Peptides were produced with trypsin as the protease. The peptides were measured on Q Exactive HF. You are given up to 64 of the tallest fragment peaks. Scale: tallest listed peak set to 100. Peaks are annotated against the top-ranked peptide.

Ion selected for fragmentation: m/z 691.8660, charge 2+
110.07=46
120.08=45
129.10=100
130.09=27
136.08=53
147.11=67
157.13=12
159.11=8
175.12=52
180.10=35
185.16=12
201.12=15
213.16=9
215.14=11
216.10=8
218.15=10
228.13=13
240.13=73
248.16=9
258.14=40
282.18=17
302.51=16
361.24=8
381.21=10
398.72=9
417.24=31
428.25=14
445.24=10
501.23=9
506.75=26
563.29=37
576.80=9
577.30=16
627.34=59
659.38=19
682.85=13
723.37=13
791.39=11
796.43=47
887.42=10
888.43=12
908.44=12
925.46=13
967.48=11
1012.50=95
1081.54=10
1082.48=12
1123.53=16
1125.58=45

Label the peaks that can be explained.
{"175.12": "y1 +R", "417.24": "y3 +IE", "796.43": "y6 +HEI", "398.72": "y6++", "925.46": "y7 +E", "1012.50": "y8 +S", "506.75": "y8++", "1125.58": "y9 +L", "563.29": "y9++", "258.14": "b3 +GSI", "908.44": "y7-NH3", "240.13": "b3-H2O", "682.85": "p-H2O++", "201.12": "int SI", "110.07": "Imm-H"}

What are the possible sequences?
  GSILSEHEIIER - 99%

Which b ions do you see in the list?
b3.